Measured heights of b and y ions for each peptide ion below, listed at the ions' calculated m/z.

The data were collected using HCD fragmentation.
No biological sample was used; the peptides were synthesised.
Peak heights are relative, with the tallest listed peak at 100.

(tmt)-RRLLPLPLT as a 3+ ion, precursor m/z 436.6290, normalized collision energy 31
120.066,9 y1
330.202,1 y3
384.774,2 b4^2
433.300,6 b5^2
489.842,100 b6^2
538.369,13 b7^2
594.911,10 b8^2

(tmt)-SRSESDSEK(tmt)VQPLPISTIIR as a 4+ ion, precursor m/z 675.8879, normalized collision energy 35
175.119,16 y1
237.155,1 b2^2
288.203,3 y2
345.193,5 b4^2
388.709,1 b5^2
400.255,8 y7^2
401.287,1 y3
446.222,30 b6^2
488.928,11 b9^3
502.335,3 y4
505.324,2 y9^2
521.951,17 b10^3
554.259,4 b8^2
564.637,100 b11^3
589.367,20 y5
596.988,23 b12^3
634.683,34 b13^3
667.034,2 b14^3
689.378,2 b4
702.451,10 y6
704.728,2 b15^3
732.888,12 b9^2
782.423,12 b10^2
797.516,1 y12^2
799.504,98 y7
842.811,3 b19^3
846.452,31 b11^2
891.437,6 b6
894.978,4 b12^2
905.554,7 y14^2
912.588,6 y8
951.520,10 b13^2
1006.583,2 y16^2
1009.640,32 y9
1107.512,2 b8
1137.699,4 y10
1192.671,3 y19^2

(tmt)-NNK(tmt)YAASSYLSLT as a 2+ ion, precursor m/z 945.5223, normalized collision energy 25
233.150,2 y2
344.213,1 b1
433.266,1 y4
560.829,6 b6^2
604.345,5 b7^2
647.861,11 b8^2
729.393,39 b9^2
785.935,87 b10^2
829.451,100 b11^2
885.993,58 b12^2
978.577,2 b4
1049.614,2 b5
1120.651,2 b6
1207.684,1 b7
1294.716,1 b8
1457.779,1 b9
1570.863,1 b10

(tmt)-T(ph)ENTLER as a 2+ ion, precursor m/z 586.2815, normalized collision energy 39
175.119,100 y1
304.162,8 y2
411.184,10 b1
417.246,9 y3
518.293,10 y4
540.227,3 b2
632.336,23 y5
654.270,6 b3
755.317,5 b4
761.379,17 y6
868.401,2 b5
997.444,2 b6

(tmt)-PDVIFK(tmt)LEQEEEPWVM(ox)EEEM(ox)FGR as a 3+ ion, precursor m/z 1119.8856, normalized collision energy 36
175.119,14 y1
232.140,9 y2
379.209,9 y3
442.250,93 b2
526.244,7 y4
541.318,30 b3
579.868,30 b6^2
636.410,25 b7^2
654.402,25 b4
655.287,5 y5
700.931,48 b8^2
721.808,2 y11^2
764.961,23 b9^2
784.329,5 y6
801.471,14 b5
829.482,39 b10^2
894.003,50 b11^2
913.372,2 y7
958.524,100 b12^2
1007.051,18 b13^2
1100.091,18 b14^2
1149.625,16 b15^2
1158.729,7 b6
1271.813,5 b7
1287.664,2 b17^2
1400.855,5 b8
1442.608,2 y11
1657.957,2 b10
1786.999,2 b11
1916.042,5 b12